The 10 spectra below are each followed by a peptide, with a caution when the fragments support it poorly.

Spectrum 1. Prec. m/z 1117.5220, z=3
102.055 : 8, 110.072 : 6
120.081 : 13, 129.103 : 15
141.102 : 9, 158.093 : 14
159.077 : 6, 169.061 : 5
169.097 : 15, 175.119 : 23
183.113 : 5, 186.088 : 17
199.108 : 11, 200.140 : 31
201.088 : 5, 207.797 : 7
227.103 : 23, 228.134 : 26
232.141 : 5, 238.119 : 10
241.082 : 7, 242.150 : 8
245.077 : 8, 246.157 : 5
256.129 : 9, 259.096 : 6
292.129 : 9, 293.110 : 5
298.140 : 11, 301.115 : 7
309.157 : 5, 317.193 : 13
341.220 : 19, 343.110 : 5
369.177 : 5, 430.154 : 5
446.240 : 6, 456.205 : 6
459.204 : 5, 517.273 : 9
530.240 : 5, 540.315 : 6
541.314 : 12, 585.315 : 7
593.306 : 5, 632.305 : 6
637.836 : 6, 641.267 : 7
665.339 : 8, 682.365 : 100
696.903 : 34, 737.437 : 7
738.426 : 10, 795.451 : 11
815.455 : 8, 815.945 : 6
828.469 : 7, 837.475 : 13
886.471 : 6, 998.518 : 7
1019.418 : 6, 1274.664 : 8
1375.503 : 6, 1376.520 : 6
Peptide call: NADEM[Oxidation]GDSVSDLSQLPTT[Phospho]PTISTRPGPTPLR isolated at M+1 [0.80]
Annotation: 102.055: Imm-E; 158.093: a2+; 169.061: b2-NH3+; 175.119: y1+; 186.088: b2+; 238.119: internal GPT-H2O; 256.129: internal GPT; 301.115: b3+; 430.154: b4+; 541.314: y10++; 696.903: y13++; 737.437: y7+; 738.426: y14-H3PO4++; 837.475: y16-H3PO4++; 886.471: y16++; 998.518: y18-NH3++

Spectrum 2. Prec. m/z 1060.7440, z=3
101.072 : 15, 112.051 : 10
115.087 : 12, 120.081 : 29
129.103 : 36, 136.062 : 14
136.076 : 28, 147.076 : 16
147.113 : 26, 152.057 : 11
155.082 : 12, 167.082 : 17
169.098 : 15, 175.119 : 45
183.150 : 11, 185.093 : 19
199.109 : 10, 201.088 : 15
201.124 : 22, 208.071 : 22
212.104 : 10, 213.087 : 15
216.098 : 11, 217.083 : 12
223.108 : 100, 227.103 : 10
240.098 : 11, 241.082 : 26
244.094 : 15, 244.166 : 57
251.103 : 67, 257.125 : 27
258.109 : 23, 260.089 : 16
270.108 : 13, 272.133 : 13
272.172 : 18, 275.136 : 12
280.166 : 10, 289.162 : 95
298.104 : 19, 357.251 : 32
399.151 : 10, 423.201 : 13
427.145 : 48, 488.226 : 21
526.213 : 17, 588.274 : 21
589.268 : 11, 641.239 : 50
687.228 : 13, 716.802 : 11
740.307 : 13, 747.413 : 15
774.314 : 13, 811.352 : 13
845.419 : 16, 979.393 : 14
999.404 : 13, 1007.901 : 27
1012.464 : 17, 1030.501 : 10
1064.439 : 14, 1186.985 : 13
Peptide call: SYISEEGGMLGPES[Phospho]DDEEDEEGRPSDNR isolated at M+1 [0.90]
Theoretical neutral mass: 3178.2194 Da | Protein: FHA domain-containing protein (NCU11138, A7UWD4) | Protein's organism: Neurospora crassa
Annotation: 136.076: Imm-Y; 175.119: y1+; 223.108: a2+; 244.094: internal EGG; 251.103: b2+; 272.133: y2-NH3+; 289.162: y2+; 588.274: y5+; 716.802: y12++; 774.314: y13++; 979.393: y17-H3PO4++; 1007.901: y18-H3PO4++; 1064.439: y19-H3PO4++; 1186.985: y22-H3PO4++

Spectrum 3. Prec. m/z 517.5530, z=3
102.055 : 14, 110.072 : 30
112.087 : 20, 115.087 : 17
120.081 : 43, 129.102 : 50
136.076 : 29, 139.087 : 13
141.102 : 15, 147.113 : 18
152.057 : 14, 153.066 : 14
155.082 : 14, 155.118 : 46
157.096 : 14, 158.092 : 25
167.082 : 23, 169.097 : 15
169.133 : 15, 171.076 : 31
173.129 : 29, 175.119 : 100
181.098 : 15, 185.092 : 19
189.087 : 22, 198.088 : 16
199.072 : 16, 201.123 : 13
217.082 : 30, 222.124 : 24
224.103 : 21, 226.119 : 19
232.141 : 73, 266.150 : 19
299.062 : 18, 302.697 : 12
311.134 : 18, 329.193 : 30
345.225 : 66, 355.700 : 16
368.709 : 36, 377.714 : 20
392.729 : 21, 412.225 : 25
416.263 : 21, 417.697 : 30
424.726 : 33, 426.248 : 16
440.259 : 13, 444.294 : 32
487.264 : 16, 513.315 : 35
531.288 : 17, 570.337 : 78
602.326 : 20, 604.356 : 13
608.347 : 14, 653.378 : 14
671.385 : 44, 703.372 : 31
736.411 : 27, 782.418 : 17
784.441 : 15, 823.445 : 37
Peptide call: no confident match

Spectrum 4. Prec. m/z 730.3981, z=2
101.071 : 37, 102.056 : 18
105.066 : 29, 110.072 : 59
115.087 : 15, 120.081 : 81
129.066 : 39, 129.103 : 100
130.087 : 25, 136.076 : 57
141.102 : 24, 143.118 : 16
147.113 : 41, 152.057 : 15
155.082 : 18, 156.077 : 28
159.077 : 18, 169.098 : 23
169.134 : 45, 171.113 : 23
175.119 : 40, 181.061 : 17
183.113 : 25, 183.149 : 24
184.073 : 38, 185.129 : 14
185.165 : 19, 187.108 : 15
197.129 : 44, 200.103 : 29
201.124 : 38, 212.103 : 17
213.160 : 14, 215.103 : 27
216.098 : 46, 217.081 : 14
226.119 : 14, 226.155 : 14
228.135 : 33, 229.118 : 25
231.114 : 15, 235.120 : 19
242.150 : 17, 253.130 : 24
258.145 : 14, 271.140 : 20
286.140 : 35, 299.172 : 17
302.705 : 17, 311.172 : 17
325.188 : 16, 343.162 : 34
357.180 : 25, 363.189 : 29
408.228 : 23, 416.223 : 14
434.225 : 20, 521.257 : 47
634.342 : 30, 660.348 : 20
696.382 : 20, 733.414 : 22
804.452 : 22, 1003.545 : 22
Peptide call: GAVDLAQAVISASEK isolated at M+1 [0.99]
Theoretical neutral mass: 1457.7726 Da | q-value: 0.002 | Protein: C-1-tetrahydrofolate synthase, cytoplasmic (NCU03877, V5IKQ3) | Protein's organism: Neurospora crassa
Annotation: 101.071: a2+; 102.056: Imm-E; 129.066: b2+; 129.103: y1-H2O+; 130.087: y1-NH3+; 147.113: y1+; 228.135: b3+; 258.145: y2-H2O+; 271.140: internal AQA; 286.140: internal AVD; 299.172: internal QAV; 343.162: b4+; 363.189: y3+; 434.225: y4+; 521.257: y5+; 634.342: y6+; 733.414: y7+; 804.452: y8+; 1003.545: y10+

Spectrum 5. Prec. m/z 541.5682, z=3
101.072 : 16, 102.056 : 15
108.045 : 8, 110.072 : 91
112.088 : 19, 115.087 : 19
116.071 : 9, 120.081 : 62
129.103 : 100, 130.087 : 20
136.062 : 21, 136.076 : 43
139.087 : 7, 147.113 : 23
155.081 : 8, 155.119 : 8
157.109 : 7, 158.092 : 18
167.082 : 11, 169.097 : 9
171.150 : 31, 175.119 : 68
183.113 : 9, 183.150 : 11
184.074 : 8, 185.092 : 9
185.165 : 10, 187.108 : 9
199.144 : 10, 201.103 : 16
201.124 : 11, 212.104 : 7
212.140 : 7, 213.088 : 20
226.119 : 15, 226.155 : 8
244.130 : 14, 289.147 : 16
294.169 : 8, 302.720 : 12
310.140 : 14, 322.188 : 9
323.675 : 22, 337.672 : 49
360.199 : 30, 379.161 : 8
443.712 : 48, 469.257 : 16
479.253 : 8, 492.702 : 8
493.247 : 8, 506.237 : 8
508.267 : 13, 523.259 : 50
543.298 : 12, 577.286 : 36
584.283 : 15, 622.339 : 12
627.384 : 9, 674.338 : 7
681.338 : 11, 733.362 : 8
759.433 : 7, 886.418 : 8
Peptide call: KKSDEES[Phospho]GPDFFR isolated at M+1 [0.70]; KKS[Phospho]DEESGPDFFR isolated at M+1 [0.15]
Protein: PHD-type domain-containing protein (NCU00423, Q7RXT5) | Protein's organism: Neurospora crassa
Annotation (first sequence): 102.056: Imm-E; 112.088: Imm-R-NH3; 120.081: Imm-F; 129.103: b2++; 157.109: y1-H2O+; 158.092: y1-NH3+; 175.119: y1+; 322.188: y2+; 469.257: y3+; 584.283: y4+; 681.338: y5+

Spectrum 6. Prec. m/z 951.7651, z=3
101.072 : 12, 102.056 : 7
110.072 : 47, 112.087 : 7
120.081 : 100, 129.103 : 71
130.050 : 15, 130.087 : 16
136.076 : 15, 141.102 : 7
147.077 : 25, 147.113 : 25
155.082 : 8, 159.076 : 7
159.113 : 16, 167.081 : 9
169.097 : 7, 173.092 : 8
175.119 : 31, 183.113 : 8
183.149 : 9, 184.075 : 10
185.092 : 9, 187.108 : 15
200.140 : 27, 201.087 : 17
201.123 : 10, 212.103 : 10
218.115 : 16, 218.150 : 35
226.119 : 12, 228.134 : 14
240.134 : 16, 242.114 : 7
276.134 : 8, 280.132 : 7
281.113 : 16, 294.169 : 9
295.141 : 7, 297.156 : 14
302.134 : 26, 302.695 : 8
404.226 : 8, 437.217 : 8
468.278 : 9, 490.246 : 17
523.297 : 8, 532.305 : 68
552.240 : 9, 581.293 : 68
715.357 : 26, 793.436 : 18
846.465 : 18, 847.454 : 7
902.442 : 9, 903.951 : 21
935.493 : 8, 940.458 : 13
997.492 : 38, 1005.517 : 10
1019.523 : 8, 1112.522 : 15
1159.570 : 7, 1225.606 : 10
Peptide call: NIS[Phospho]DTQLAHAASAHELDGPGAPQPSMR isolated at M+2 [0.50]; NISDTQLAHAAS[Phospho]AHELDGPGAPQPSMR isolated at M+2 [0.25]; NISDT[Phospho]QLAHAASAHELDGPGAPQPSMR isolated at M+2 [0.15]
Protein: PH domain-containing protein (NCU02750, Q7SGA0) | Protein's organism: Neurospora crassa
Annotation (first sequence): 101.072: Imm-Q; 102.056: Imm-E; 110.072: Imm-H; 112.087: Imm-R-NH3; 175.119: y1+; 200.140: a2+; 212.103: internal GPG; 226.119: internal PGA; 228.134: b2+; 297.156: b3-H3PO4+; 490.246: y4+; 715.357: y6+; 940.458: y9+; 997.492: y10+; 1112.522: y11+; 1225.606: y12+

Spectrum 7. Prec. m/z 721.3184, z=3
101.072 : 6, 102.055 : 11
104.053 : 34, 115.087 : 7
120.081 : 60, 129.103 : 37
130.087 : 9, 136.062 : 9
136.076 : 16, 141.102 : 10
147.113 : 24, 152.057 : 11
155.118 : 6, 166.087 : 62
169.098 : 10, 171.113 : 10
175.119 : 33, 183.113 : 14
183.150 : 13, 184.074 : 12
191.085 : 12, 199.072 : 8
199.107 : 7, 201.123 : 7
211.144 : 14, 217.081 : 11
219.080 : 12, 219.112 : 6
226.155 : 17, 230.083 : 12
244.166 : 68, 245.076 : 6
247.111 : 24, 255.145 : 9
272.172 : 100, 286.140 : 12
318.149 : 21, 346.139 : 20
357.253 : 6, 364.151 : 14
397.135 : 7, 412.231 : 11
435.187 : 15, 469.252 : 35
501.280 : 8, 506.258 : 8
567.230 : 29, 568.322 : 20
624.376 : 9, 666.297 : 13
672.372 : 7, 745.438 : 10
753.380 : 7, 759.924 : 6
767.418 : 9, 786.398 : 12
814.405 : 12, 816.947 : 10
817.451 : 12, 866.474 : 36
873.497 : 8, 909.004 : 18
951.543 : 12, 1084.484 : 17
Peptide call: PAKVEVPDS[Phospho]DFDFESSNAK [0.45]
Annotation: 102.055: Imm-E; 120.081: Imm-F; 129.103: y1-H2O+; 130.087: y1-NH3+; 141.102: a2+; 147.113: y1+; 169.098: b2+; 201.123: y2-NH3+; 318.149: y6++; 506.258: y5+; 624.376: b6+

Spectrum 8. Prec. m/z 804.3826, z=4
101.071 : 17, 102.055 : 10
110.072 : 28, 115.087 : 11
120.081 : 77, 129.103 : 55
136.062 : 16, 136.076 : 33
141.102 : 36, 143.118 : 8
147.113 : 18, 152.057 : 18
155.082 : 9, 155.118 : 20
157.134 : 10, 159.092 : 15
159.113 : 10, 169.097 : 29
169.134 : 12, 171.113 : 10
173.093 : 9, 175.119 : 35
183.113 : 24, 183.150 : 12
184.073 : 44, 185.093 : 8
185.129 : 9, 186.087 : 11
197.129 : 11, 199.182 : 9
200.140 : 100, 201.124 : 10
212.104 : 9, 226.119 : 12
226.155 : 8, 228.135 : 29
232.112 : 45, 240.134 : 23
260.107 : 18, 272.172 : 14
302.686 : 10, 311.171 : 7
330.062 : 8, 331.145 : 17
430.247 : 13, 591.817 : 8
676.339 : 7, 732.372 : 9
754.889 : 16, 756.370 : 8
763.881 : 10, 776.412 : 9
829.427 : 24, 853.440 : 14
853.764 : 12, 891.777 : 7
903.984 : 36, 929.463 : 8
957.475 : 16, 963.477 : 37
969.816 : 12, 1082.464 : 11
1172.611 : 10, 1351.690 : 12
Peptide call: no confident match

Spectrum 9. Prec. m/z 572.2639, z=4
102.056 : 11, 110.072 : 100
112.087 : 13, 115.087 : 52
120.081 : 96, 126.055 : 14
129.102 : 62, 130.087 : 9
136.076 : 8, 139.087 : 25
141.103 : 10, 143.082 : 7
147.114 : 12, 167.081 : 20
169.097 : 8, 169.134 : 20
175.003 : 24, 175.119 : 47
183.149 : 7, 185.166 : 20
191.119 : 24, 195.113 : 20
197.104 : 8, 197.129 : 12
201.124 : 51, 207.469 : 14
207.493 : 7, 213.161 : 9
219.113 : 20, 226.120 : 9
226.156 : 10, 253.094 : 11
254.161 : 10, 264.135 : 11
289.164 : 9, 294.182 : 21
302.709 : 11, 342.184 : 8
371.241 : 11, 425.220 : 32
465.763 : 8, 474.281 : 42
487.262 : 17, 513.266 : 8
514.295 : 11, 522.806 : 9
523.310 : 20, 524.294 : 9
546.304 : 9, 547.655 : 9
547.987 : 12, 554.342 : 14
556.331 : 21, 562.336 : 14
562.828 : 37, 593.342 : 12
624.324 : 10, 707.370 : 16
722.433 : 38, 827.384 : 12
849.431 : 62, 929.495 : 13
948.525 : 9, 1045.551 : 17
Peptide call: AAS[Phospho]PPKPTADEDVENHKENR isolated at M+1 [0.45]
Annotation: 102.056: Imm-E; 110.072: Imm-H; 112.087: Imm-R-NH3; 115.087: a2+; 143.082: b2+; 175.119: y1+; 289.164: y2+; 342.184: y5++; 513.266: y8++; 546.304: y4+; 827.384: y14++

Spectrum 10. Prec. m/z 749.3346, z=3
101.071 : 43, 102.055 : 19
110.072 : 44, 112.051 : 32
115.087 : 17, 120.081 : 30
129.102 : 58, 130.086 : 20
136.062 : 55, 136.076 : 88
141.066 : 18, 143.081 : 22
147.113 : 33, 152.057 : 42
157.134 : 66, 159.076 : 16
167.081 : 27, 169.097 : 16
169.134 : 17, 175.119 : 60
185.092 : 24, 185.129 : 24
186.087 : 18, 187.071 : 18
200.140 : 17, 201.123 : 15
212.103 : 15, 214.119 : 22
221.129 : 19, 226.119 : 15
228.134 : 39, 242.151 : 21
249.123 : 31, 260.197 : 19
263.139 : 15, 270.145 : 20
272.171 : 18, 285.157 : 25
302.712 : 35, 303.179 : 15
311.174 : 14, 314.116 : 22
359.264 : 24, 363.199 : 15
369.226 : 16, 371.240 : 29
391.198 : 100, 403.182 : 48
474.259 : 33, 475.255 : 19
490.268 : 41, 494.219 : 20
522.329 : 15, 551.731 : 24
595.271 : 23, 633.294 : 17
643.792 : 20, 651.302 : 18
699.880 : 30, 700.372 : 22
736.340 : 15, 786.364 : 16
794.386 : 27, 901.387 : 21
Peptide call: none found

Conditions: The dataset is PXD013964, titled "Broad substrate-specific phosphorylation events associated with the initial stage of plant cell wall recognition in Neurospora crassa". The sample is from Neurospora crassa. Cleavage enzyme: trypsin. The mass spectrometer used for acquisition was Q Exactive.